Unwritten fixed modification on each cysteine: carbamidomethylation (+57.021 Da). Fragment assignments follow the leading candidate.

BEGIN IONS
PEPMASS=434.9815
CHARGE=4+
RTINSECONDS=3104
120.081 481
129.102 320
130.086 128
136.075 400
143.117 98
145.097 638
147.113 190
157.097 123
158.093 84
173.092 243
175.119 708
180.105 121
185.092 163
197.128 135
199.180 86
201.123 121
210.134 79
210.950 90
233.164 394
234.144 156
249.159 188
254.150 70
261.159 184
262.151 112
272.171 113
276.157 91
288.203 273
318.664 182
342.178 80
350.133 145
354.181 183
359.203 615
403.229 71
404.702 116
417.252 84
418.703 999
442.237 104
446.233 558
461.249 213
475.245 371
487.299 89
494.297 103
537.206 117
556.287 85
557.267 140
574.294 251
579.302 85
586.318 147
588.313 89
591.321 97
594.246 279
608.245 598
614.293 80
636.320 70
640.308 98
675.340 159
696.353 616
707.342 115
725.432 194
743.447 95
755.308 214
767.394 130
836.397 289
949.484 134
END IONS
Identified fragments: 175.119 y1 +R, 262.151 y2 +S, 359.203 y3 +P, 180.105 y3^2, 446.233 y4 +S, 574.294 y5 +Q, 675.340 y6 +T, 442.237 b4, 579.302 b5 +H, 636.320 b6 +G, 318.664 b6^2, 354.181 b7^2 +A, 836.397 b8 +E, 418.703 b8^2, 949.484 b9 +I, 475.245 b9^2, 158.093 y1-17, 342.178 y3-17, 556.287 y5-18, 557.267 y5-17, 210.134 b2-18
First choice: ARVDHGAEIITQSPSR
Assignment confidence: 0.99
Alternatives: none found
Modified residues: none
Theoretical neutral mass: 1735.8965 Da
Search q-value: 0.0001
Species: Mus musculus
Neutral mass: 1735.897 Da

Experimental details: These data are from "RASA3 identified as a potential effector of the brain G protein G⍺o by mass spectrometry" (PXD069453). Derived from Mus musculus. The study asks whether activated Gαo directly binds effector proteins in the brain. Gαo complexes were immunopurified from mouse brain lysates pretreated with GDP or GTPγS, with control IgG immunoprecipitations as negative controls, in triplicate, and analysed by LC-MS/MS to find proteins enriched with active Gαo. Sample details: material: whole brain lysate immunoprecipitate; treatment: control IgG IP; extract: gel plug in-gel tryptic digest. Proteins were cut into peptides with trypsin. Instrument: Q Exactive Plus; fragmentation: HCD.